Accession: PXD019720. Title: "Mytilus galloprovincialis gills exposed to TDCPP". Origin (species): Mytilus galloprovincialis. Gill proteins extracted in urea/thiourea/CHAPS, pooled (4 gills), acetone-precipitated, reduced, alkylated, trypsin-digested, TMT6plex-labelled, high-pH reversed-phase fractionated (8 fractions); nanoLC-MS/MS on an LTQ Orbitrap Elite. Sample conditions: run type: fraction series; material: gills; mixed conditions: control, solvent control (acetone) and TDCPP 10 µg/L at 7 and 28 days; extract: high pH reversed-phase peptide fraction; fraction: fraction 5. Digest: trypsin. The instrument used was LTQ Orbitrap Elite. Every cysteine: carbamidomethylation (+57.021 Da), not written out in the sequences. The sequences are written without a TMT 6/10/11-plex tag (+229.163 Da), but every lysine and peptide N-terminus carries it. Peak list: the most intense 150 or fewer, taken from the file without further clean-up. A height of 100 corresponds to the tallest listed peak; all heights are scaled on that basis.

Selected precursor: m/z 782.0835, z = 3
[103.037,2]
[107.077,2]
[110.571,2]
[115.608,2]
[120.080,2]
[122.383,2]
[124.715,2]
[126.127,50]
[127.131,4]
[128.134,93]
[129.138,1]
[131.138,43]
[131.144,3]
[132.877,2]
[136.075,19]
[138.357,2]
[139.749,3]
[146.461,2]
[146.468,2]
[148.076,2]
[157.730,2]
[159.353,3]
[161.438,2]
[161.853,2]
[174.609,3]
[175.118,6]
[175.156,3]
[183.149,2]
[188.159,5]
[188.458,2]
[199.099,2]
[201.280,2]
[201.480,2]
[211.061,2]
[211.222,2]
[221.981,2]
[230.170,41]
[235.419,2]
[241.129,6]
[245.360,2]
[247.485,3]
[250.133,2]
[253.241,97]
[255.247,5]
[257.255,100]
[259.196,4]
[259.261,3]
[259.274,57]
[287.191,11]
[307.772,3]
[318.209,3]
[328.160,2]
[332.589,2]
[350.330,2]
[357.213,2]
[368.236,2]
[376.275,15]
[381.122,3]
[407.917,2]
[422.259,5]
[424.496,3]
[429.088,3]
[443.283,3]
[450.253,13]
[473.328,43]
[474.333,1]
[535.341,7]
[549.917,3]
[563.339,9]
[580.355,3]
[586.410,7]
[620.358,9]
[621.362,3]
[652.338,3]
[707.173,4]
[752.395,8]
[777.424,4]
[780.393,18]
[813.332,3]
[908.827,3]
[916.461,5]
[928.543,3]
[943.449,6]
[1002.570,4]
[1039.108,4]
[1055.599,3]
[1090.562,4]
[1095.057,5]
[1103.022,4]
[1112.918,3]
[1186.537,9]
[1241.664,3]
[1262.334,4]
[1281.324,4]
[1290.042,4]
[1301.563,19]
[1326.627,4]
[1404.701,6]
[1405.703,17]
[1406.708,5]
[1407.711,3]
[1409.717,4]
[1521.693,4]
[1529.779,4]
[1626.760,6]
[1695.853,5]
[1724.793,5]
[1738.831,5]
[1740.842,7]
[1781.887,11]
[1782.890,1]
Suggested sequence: GYIGCYQDDSTRILPK (99%)
Molecular formula: C98[13C]8H168N24[15N]2O31S | Precursor mass error: -0.5 ppm | Matched intensity: 46% | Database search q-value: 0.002 | Source protein: Uncharacterized protein (MGAL_10B087351, A0A8B6F008) | Residues: 23-38 | Precursor neutral mass: 2343.229 Da | Specificity: one end was not made by the enzyme
Peak assignments: 126.127: tag reporter, 127.131: tag reporter, 128.134: tag reporter, 129.138: tag reporter, 131.138: tag reporter, 131.144: tag reporter, 136.075: imm(Y), 230.170: cleaved tag, 259.196: a1, 287.191: b1, 376.275: y1, 381.122: internal GCY, 422.259: a2, 450.253: b2, 473.328: y2, 474.333: y2 13C, 535.341: a3, 563.339: b3, 586.410: y3, 620.358: b4, 621.362: b4 13C, 752.395: a5, 780.393: b5, 943.449: b6, 1186.537: b8, 1301.563: b9, 1781.887: y13, 1782.890: y13 13C